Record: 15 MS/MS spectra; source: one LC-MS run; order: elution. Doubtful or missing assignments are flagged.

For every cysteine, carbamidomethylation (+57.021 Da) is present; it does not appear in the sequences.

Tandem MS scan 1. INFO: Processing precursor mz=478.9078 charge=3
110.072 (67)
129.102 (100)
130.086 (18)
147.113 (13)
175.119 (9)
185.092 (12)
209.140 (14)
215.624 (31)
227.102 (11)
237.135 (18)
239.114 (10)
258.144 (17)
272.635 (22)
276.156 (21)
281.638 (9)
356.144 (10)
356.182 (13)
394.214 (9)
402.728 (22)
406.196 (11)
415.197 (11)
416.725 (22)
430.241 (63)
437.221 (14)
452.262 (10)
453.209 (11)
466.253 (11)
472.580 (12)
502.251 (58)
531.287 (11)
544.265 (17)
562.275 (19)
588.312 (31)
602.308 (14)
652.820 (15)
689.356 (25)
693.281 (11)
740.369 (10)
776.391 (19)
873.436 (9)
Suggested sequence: HVHTSPSTGTPGTR
Estimated confidence: 0.99
PTMs: none; Calculated mass: 1433.7011 Da; Error: +0.3 ppm; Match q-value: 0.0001; Residues whose order the peaks leave open: H1-V2, H3-S5, P11-T13
Fragment assignments:
110.072 Imm-H
175.119 y1
185.092 internal SP
209.140 a2
215.624 y4++
237.135 b2
239.114 internal HT
272.635 b5-H2O++
281.638 b5++
356.182 b3-H2O
415.197 b8-H2O++
430.241 y4
437.221 y9++
531.287 y5
544.265 b5-H2O
562.275 b5
588.312 y6
689.356 y7
776.391 y8
873.436 y9

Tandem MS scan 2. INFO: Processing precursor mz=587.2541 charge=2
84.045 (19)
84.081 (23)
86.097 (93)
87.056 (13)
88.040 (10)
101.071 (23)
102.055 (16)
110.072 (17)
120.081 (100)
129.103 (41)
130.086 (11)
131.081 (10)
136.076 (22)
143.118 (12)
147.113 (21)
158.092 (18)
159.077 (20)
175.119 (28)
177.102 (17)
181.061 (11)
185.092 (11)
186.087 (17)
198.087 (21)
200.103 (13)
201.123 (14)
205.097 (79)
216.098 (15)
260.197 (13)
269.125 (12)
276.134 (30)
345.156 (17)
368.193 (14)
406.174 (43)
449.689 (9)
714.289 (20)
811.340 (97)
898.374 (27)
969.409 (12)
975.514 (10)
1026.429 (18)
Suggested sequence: FGASPSECYR
Estimated confidence: 0.99
PTMs: only the fixed ones; Calculated mass: 1172.4921 Da; Error: +1.4 ppm; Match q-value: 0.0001; Residues whose order the peaks leave open: S6-Y9
Fragment assignments:
84.045 Imm-E-H2O
102.055 Imm-E
120.081 Imm-F
131.081 internal AS-CO
136.076 Imm-Y
158.092 y1-NH3
159.077 internal AS
175.119 y1
177.102 a2
185.092 internal SP
198.087 internal GAS-H2O
205.097 b2
216.098 internal GAS
276.134 b3
345.156 b4-H2O
406.174 y6++
449.689 y7++
714.289 y5
811.340 y6
898.374 y7
969.409 y8
1026.429 y9

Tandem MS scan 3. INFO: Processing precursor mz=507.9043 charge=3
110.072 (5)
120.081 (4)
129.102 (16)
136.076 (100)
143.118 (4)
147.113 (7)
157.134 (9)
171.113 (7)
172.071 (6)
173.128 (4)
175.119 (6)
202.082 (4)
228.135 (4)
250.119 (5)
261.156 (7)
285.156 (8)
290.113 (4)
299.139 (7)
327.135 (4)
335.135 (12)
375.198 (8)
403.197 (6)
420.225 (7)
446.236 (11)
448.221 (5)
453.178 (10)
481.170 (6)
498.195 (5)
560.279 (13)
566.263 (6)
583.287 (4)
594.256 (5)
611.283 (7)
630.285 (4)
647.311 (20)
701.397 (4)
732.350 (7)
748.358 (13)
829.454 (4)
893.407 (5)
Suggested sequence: IGNYYYTSNANNK
Estimated confidence: 0.99
PTMs: none; Calculated mass: 1520.6896 Da; Error: +1.0 ppm; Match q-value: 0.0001; Residues whose order the peaks leave open: I1-G2
Fragment assignments:
129.102 y1-H2O
136.076 Imm-Y
143.118 a2
147.113 y1
171.113 b2
172.071 internal GN
202.082 internal SN
261.156 y2
285.156 b3
299.139 internal YY-CO
327.135 internal YY
335.135 internal GNY
375.198 y3
420.225 a4
446.236 y4
448.221 b4
498.195 internal GNYY
560.279 y5
583.287 a5
594.256 b5-NH3
611.283 b5
630.285 y6-NH3
647.311 y6
748.358 y7
893.407 y8-H2O

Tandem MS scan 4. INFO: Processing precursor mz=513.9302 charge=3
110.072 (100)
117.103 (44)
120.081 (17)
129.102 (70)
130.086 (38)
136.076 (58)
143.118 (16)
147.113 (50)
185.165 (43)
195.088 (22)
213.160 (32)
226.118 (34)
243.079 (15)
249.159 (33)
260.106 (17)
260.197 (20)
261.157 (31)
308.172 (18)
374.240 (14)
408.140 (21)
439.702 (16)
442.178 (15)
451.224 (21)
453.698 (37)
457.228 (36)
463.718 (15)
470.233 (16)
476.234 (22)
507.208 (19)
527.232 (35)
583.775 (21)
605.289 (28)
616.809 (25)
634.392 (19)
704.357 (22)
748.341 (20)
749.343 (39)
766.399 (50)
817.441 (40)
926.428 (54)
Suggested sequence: LGHTECAHFLLNK
Estimated confidence: 0.99
PTMs: only the fixed ones; Calculated mass: 1538.7664 Da; Error: +1.5 ppm; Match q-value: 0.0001; Residues whose order the peaks leave open: T4-H8
Fragment assignments:
110.072 Imm-H
120.081 Imm-F
129.102 y1-H2O
130.086 y1-NH3
143.118 a2
147.113 y1
261.157 y2
308.172 b3
374.240 y3
453.698 b8++
457.228 y11+++
476.234 y12+++
527.232 b9++
583.775 b10++
616.809 y10++
634.392 y5

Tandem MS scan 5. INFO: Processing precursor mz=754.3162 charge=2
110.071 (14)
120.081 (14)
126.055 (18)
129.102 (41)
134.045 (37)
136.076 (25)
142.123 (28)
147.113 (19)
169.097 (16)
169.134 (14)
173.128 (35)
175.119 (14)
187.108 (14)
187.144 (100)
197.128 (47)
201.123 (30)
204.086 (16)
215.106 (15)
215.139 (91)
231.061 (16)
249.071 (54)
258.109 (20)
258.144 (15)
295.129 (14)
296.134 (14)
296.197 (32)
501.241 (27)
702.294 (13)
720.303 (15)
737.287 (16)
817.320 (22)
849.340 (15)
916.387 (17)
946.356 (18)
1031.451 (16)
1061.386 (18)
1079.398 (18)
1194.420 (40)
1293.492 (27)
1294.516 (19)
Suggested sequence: LTVDDDEKDVEDD
Estimated confidence: 0.99
PTMs: none; Calculated mass: 1506.6209 Da; Error: -2.1 ppm; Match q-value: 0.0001; Residues whose order the peaks leave open: L1-T2, K8-D9, V10-E11
Fragment assignments:
134.045 y1
173.128 internal TV-CO
187.144 a2
197.128 b2-H2O
201.123 internal TV
215.139 b2
231.061 y2-H2O
249.071 y2
258.144 internal EK
296.197 b3-H2O
702.294 y6-H2O
720.303 y6
849.340 y7
946.356 y8-H2O
1031.451 b9
1061.386 y9-H2O
1079.398 y9
1194.420 y10
1293.492 y11

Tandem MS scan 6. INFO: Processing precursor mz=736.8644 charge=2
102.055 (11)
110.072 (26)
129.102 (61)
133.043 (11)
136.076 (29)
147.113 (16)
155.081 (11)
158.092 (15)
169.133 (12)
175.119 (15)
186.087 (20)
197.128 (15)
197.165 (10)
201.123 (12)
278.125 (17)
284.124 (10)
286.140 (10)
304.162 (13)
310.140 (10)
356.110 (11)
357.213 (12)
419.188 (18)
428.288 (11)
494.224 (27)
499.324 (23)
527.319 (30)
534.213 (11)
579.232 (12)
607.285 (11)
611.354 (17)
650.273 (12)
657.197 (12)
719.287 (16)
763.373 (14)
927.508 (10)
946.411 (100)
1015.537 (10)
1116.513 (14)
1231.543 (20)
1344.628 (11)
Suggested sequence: KLDGLPVTDDDRE
Estimated confidence: 0.99
PTMs: none; Calculated mass: 1471.7155 Da; Error: -0.8 ppm; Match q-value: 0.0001; Residues whose order the peaks leave open: G4-L5, P6-D9, R12-E13
Fragment assignments:
102.055 Imm-E
286.140 internal LDG
304.162 y2
357.213 b3
419.188 y3
499.324 a5
527.319 b5
534.213 y4
946.411 y8
1116.513 y10
1231.543 y11
1344.628 y12

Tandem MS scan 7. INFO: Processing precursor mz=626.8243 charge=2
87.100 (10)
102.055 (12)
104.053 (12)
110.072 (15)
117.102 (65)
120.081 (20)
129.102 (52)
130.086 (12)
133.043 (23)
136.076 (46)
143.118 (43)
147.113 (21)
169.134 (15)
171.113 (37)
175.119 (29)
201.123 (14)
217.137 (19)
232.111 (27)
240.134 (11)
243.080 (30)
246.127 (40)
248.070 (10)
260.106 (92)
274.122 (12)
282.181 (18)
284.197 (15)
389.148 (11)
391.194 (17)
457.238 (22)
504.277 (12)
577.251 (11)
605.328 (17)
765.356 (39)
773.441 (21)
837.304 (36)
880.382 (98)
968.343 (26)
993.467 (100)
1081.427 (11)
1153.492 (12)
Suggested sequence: KENLESYLEK
Estimated confidence: 0.60
Fragment assignments:
102.055 Imm-E
129.102 y1-H2O
130.086 y1-NH3
136.076 Imm-Y
147.113 y1
240.134 b2-H2O

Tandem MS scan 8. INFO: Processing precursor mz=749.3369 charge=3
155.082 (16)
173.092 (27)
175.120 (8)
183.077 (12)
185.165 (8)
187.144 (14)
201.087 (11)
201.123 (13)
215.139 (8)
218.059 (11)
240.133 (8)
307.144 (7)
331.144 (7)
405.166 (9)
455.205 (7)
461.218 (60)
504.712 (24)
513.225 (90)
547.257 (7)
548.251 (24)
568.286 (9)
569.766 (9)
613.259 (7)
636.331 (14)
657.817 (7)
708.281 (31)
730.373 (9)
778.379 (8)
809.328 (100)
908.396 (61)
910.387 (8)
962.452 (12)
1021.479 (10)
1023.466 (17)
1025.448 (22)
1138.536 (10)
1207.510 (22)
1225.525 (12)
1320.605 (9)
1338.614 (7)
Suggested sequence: EAPGYHLNNNDLVTCSPGCK
Estimated confidence: 0.90
PTMs: only the fixed ones; Calculated mass: 2244.9892 Da; Error: -0.1 ppm; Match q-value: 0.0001; Residues whose order the peaks leave open: E1-A2, P3-D11, P17-G18, C19-K20
Fragment assignments:
155.082 internal PG
173.092 a2
183.077 b2-H2O
201.087 b2
201.123 internal VT
218.059 internal GC
307.144 y2
405.166 y7++
455.205 internal PGYH
461.218 y4
548.251 y5
568.286 internal PGYHL
613.259 b11++
708.281 y6
809.328 y7
908.396 y8
1021.479 y9
1023.466 y18++
1207.510 b11-H2O
1225.525 b11
1320.605 b12-H2O
1338.614 b12

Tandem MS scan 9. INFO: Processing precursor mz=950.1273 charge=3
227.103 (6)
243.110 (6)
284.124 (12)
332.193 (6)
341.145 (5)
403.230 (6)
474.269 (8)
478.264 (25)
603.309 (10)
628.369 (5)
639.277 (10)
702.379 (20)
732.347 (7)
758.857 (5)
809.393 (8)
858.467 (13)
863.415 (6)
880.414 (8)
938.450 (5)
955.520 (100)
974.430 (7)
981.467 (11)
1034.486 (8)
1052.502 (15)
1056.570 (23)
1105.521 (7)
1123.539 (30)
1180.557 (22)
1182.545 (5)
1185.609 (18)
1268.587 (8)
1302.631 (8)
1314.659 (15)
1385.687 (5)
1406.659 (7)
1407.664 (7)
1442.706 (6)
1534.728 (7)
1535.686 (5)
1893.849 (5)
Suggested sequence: TDEQVVHATAAGPEGAEETPGVVEAAGGAK
Estimated confidence: 0.99
PTMs: none; Calculated mass: 2847.3523 Da; Error: +2.7 ppm; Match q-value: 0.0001; Residues whose order the peaks leave open: T1-A8, P13-E14, G21-V22, G27-K30
Fragment assignments:
227.103 internal PE
284.124 internal GPE
332.193 y4
341.145 internal GPEG
403.230 y5
474.269 y6
478.264 y11++
603.309 y7
702.379 y8
732.347 b15++
758.857 b16-H2O++
858.467 y10
863.415 y19++
880.414 b8
955.520 y11
981.467 b9
1034.486 b10-H2O
1052.502 b10
1056.570 y12
1105.521 b11-H2O
1123.539 b11
1180.557 b12
1185.609 y13
1314.659 y14
1385.687 y15
1406.659 b14
1407.664 b14 M+1
1442.706 y16
1534.728 b16
1893.849 b19

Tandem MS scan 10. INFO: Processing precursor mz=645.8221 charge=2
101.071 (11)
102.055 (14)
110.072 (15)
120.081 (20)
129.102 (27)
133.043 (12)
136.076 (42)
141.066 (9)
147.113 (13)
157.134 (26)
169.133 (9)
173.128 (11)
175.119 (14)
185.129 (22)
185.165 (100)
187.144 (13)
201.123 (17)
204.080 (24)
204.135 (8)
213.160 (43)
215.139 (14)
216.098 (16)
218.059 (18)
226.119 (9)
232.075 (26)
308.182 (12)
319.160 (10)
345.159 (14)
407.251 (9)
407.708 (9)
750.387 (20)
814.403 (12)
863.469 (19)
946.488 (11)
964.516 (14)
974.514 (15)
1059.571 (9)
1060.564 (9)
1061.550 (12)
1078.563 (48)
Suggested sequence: CALNTDALIDGK
Estimated confidence: 0.90
PTMs: only the fixed ones; Calculated mass: 1289.6286 Da; Error: +0.8 ppm; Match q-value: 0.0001; Residues whose order the peaks leave open: C1-A2, N4-I9
Fragment assignments:
129.102 y1-H2O
133.043 a1
147.113 y1
204.080 a2
204.135 y2
232.075 b2
319.160 y3
345.159 b3
946.488 y9
1059.571 y10

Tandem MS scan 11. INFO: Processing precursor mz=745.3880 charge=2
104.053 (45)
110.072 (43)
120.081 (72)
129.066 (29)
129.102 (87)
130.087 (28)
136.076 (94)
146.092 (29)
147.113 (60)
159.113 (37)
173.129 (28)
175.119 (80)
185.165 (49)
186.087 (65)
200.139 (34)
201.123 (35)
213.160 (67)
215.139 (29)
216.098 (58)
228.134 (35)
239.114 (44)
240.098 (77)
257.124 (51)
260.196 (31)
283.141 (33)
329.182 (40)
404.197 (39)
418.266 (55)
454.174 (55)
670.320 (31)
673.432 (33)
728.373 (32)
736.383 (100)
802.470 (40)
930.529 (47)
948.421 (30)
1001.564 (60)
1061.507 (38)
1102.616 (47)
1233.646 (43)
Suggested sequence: QQMTAQEAAISALK
Estimated confidence: 0.99
PTMs: none; Calculated mass: 1488.7606 Da; Error: +0.5 ppm; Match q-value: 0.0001; Residues whose order the peaks leave open: A8-I10, S11-A12
Fragment assignments:
104.053 Imm-M
129.102 y1-H2O
130.087 y1-NH3
147.113 y1
239.114 b2-H2O
240.098 b2-NH3
257.124 b2
260.196 y2
418.266 y4
673.432 y7
736.383 precursor-H2O++
802.470 y8
930.529 y9
1001.564 y10
1102.616 y11
1233.646 y12

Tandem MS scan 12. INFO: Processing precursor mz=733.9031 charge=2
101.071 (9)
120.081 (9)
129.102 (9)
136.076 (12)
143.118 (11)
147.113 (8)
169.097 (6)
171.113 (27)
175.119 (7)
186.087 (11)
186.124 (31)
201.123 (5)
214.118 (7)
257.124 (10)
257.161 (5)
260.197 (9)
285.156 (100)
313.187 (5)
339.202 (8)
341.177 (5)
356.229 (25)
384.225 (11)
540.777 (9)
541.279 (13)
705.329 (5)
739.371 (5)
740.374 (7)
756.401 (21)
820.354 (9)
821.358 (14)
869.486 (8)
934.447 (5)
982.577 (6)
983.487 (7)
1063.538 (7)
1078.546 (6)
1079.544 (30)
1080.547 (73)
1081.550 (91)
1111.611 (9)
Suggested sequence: AGQVEIIPNELGAR
Estimated confidence: 0.90
PTMs: none; Calculated mass: 1465.7889 Da; Error: +1.9 ppm; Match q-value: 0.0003; Residues whose order the peaks leave open: A1-Q3, P8-A13
Fragment assignments:
101.071 a2
175.119 y1
257.124 b3
739.371 y7-NH3
756.401 y7
869.486 y8
982.577 y9
1111.611 y10

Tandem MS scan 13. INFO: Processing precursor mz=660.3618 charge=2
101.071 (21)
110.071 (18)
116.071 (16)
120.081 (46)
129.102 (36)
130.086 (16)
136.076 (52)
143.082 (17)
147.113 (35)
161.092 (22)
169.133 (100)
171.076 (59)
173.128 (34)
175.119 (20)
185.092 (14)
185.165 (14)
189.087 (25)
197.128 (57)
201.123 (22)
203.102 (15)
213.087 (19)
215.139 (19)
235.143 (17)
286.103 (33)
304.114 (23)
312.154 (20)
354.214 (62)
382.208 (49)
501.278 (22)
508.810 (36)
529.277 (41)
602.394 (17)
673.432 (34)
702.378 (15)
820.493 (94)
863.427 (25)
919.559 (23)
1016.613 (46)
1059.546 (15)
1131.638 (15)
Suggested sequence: STDPVFATQLIK
Estimated confidence: 0.99
PTMs: none; Calculated mass: 1318.7133 Da; Error: -3.2 ppm; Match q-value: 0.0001; Residues whose order the peaks leave open: S1-T2, F6-I11
Fragment assignments:
101.071 Imm-Q
120.081 Imm-F
129.102 y1-H2O
130.086 y1-NH3
147.113 y1
161.092 a2
169.133 internal PV-CO
171.076 b2-H2O
185.092 internal DP-CO
189.087 b2
197.128 internal PV
213.087 internal DP
286.103 b3-H2O
304.114 b3
312.154 internal DPV
508.810 y9++
820.493 y7
919.559 y8
1016.613 y9
1131.638 y10

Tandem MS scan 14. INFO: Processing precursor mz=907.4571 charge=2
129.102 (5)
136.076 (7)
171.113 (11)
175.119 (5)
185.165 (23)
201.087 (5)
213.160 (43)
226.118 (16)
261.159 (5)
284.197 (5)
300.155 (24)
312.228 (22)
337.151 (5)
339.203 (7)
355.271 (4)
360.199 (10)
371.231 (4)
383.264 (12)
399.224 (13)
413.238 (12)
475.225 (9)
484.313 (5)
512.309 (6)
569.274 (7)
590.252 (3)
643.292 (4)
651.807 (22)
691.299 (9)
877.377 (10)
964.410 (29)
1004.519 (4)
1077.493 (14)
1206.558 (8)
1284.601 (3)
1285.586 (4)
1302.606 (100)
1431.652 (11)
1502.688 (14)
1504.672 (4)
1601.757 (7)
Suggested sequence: VIVAEPQISWTDDNAR
Estimated confidence: 0.99
PTMs: none; Calculated mass: 1812.9006 Da; Error: -0.5 ppm; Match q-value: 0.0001; Residues whose order the peaks leave open: V1-I2, P6-Q7, N14-A15
Fragment assignments:
171.113 internal VA
175.119 y1
185.165 a2
201.087 internal AE
213.160 b2
226.118 internal PQ
284.197 internal IVA
300.155 internal VAE
312.228 b3
339.203 internal PQI
355.271 a4
360.199 y3
383.264 b4
413.238 internal IVAE
475.225 y4
484.313 a5
512.309 b5
590.252 y5
643.292 y11-NH3++
651.807 y11++
691.299 y6
877.377 y7
964.410 y8
1077.493 y9
1284.601 y11-H2O
1285.586 y11-NH3
1302.606 y11
1431.652 y12
1502.688 y13
1601.757 y14

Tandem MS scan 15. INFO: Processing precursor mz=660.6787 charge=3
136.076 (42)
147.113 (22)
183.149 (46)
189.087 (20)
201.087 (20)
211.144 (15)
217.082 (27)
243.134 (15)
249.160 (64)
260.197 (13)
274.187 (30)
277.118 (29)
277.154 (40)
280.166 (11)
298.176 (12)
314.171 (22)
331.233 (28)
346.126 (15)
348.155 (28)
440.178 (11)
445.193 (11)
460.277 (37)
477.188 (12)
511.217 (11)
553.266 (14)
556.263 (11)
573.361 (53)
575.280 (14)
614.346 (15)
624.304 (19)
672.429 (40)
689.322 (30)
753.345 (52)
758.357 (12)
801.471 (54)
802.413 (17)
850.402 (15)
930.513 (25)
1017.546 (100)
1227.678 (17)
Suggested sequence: LYFEAEPISEEVIEAIK
Estimated confidence: 0.99
PTMs: none; Calculated mass: 1979.0139 Da; Error: +0.2 ppm; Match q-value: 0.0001; Residues whose order the peaks leave open: L1-Y2, F3-E4
Fragment assignments:
136.076 Imm-Y
147.113 y1
183.149 internal PI-CO
189.087 internal SE-CO
201.087 internal EA
211.144 internal PI
217.082 internal SE
243.134 internal IE
249.160 a2
260.197 y2
277.118 internal FE
277.154 b2
280.166 internal PIS-H2O
298.176 internal PIS
314.171 internal IEA
331.233 y3
346.126 internal SEE
348.155 internal FEA
445.193 internal SEEV
460.277 y4
511.217 internal YFEA
553.266 b4
556.263 internal PISEE
573.361 y5
614.346 y11++
624.304 b5
672.429 y6
753.345 b6
801.471 y7
850.402 b7
930.513 y8
1017.546 y9
1227.678 y11

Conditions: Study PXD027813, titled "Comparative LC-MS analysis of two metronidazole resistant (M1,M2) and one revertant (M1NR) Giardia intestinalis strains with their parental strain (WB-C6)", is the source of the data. In terms of species, the sample is from Giardia lamblia ATCC 50803. Sample conditions: material: trophozoite cells; medium: TYI-S-33; strain: WB-C6; genotype: parental, metronidazole sensitive. The digesting enzyme was trypsin. The mass spectrometer used was Q Exactive Plus, with HCD as the fragmentation method.